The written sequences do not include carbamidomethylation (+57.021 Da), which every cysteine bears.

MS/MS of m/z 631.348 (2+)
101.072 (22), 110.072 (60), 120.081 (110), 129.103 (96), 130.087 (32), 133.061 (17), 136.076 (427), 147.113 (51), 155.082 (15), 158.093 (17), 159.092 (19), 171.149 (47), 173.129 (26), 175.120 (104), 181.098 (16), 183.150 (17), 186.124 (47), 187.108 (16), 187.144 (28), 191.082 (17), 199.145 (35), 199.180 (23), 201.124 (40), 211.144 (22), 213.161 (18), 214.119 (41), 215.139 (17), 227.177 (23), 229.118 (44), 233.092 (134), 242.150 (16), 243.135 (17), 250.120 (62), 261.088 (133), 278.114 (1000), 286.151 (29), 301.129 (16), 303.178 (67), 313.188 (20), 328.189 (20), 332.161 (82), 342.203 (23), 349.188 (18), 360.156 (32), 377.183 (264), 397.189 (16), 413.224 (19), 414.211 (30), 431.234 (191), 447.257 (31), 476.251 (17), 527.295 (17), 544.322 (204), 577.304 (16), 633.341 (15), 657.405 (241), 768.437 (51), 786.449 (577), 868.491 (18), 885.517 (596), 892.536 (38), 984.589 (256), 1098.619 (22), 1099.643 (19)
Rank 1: YNVVEILQQR (almost certain, 99%)
Modifications: none | Molecular formula: C56H92N16O17 | Monoisotopic mass: 1260.6826 Da | Explained intensity: 84% | Measured neutral mass: 1260.681 Da
Fragment matches:
Q immonium	101.072
Y immonium	136.076
y1-NH3	158.093
internal VV-CO	171.149
y1	175.120
internal NV-CO	186.124
internal VV	199.145
internal IL-CO	199.180
internal VE-CO	201.124
internal NV	214.119
internal EI-CO	215.139
internal IL	227.177
internal VE	229.118
internal LQ	242.150
internal EI	243.135
a2	250.120
b2-NH3	261.088
b2	278.114
y2-NH3	286.151
y2	303.178
internal NVV	313.188
internal VVE	328.189
internal VEI	342.203
a3	349.188
b3-NH3	360.156
b3	377.183
y3-H2O	413.224
y3-NH3	414.211
y3	431.234
b4	476.251
y4-NH3	527.295
y4	544.322
y5	657.405
y6-H2O	768.437
y6	786.449
y7-NH3	868.491
y7	885.517
y8	984.589
y9	1098.619

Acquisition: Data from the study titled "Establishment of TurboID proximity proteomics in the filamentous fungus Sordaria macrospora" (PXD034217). This one is from Sordaria macrospora. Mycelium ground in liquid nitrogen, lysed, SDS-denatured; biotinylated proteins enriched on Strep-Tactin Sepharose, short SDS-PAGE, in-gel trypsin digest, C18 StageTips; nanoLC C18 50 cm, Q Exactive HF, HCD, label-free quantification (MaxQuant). Experimental condition: material: mycelium; medium: Sordaria Westergaard's medium with 50 nM biotin and 40 mg/L arginine; time: 4 days growth; treatment: biotin boost 10 µM, 30 min; extract: biotin affinity purification (Strep-Tactin). enzyme=trypsin. Mass spectrometer: Q Exactive HF. These are deconvoluted peaks, so an ion of higher charge, the precursor included, can appear at its 1+ m/z.